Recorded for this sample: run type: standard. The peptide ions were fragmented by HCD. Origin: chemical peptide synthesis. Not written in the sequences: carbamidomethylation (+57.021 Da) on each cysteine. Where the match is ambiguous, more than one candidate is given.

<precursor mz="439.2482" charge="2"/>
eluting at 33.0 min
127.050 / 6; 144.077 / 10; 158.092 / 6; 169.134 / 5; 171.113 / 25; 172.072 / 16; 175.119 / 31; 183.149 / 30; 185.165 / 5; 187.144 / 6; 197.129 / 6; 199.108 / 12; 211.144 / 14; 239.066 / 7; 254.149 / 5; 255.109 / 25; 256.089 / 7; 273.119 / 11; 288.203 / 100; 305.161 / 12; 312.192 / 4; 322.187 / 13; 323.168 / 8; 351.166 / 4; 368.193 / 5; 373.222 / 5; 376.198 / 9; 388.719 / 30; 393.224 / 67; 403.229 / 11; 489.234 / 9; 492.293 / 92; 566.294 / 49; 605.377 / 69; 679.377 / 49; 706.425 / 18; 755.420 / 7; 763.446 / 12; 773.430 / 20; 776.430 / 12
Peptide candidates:
- NGTLVAFR 0.99
Formula: C39H64N12O11
Calculated mass: 876.4818 Da
Error: +0.1 ppm
Intensity explained: 52%
Measured neutral mass: 876.482 Da
Residues the ladder does not order: none
Explained peaks: 144.077 a2 | 158.092 y1-NH3 | 171.113 internal VA | 172.072 b2 | 175.119 y1 | 255.109 b3-H2O | 256.089 b3-NH3 | 273.119 b3 | 305.161 y2-NH3 | 322.187 y2 | 368.193 b4-H2O | 373.222 y7-H2O^2+ | 376.198 y3-NH3 | 393.224 y3 | 492.293 y4 | 605.377 y5 | 706.425 y6 | 763.446 y7
Probable second peptide in the scan: TPLYDLR, 2+, precursor 439.24. Ions: 199.108 b2 | 288.203 y2 | 312.192 b3 | 403.229 y3 | 566.294 y4 | 679.377 y5 | 776.430 y6